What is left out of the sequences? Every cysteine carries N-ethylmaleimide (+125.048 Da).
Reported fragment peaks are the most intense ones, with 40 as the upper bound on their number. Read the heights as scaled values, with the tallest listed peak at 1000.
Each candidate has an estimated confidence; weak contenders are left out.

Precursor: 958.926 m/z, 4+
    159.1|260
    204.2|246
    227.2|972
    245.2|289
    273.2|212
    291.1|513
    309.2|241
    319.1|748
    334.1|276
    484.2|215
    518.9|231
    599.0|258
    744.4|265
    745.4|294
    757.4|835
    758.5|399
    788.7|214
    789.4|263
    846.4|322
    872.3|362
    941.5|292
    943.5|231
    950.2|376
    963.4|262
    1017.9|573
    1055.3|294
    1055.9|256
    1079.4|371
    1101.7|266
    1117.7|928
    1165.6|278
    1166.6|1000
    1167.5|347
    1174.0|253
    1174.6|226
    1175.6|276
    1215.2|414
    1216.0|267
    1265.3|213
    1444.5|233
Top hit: (ac)-M(ox)FFDALYDEDVVKEDAFYSWESSKDPAEQQGK
Confidence in the match: likely
Lower-ranked matches: n/a
Neutral mass: 3831.675 Da
What each peak is:
    159.1|260 <imm(W)>
    204.2|246 <y2>
    227.2|972 <?>
    245.2|289 <?>
    273.2|212 <?>
    291.1|513 <?>
    309.2|241 <a2>
    319.1|748 <b2-H2O>
    334.1|276 <?>
    484.2|215 <b3>
    518.9|231 <?>
    599.0|258 <b4>
    744.4|265 <?>
    745.4|294 <y13++>
    757.4|835 <y7>
    758.5|399 <y7 isotope>
    788.7|214 <?>
    789.4|263 <?>
    846.4|322 <?>
    872.3|362 <y8>
    941.5|292 <?>
    943.5|231 <?>
    950.2|376 <?>
    963.4|262 <y25+++>
    1017.9|573 <y26+++>
    1055.3|294 <y27+++>
    1055.9|256 <?>
    1079.4|371 <?>
    1101.7|266 <y19++>
    1117.7|928 <y29+++>
    1165.6|278 <y20++>
    1166.6|1000 <y30+++>
    1167.5|347 <?>
    1174.0|253 <?>
    1174.6|226 <y11>
    1175.6|276 <?>
    1215.2|414 <y21++>
    1216.0|267 <?>
    1265.3|213 <?>
    1444.5|233 <y25++>

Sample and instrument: Species in the dataset: Homo sapiens and Mus musculus. The sample: extract: in-gel tryptic digest. Enzyme: trypsin. These are HCD spectra acquired on Orbitrap Fusion Lumos. Expect fragment mass errors of up to 0.5 m/z.